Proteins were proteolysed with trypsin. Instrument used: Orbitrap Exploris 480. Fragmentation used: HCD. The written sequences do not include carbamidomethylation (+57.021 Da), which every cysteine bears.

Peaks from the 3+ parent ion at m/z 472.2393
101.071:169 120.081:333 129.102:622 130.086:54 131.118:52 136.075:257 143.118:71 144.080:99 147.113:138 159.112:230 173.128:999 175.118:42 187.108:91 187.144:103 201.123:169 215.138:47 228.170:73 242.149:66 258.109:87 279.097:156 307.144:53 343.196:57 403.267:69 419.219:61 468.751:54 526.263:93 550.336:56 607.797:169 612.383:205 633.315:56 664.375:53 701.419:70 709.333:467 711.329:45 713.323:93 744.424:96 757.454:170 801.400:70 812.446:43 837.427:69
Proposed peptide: SLYDVKPGFTCK
P(correct): 99%
Mods: only the fixed ones
Molecular formula: C64H99N15O19S
Backbone bonds with an ion: 7 of 11
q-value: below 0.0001
Labelled peaks: 120.081 imm. F | 129.102 y1-H2O | 130.086 y1-NH3 | 136.075 imm. Y | 147.113 y1 | 173.128 a2 | 201.123 b2 | 228.170 internal VK | 279.097 internal YD | 307.144 y2 | 343.196 internal DVK | 419.219 y7²⁺ | 468.751 y8²⁺ | 526.263 y9²⁺ | 607.797 y10²⁺ | 709.333 y6 | 837.427 y7